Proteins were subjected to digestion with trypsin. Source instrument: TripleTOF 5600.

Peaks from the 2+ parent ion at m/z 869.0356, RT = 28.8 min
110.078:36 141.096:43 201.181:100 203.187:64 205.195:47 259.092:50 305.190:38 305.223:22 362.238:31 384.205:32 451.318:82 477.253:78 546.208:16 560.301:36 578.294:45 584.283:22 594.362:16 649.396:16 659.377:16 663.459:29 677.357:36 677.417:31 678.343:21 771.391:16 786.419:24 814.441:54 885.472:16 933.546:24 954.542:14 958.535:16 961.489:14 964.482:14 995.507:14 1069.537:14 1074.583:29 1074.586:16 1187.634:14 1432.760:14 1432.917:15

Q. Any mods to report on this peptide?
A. Yes, the peptide bears an iTRAQ 8-plex tag on the N-terminus and an iTRAQ 8-plex tag on K10.

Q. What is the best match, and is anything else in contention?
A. [iTRAQ8plex]-GDTVHFLLVK[iTRAQ8plex], probability 99%

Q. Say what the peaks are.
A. 451.318 (y1) | 663.459 (y3) | 362.238 (b1) | 477.253 (b2) | 814.441 (b5) | 961.489 (b6) | 1074.586 (b7) | 560.301 (b3-H2O) | 659.377 (b4-H2O) | 384.205 (VHF internal)

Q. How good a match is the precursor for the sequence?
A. Calculation gives m/z 869.0296, hence an error of +6.9 ppm.

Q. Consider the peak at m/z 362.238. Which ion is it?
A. m/z 362.238 is b1: the first residue (G), charge 1+.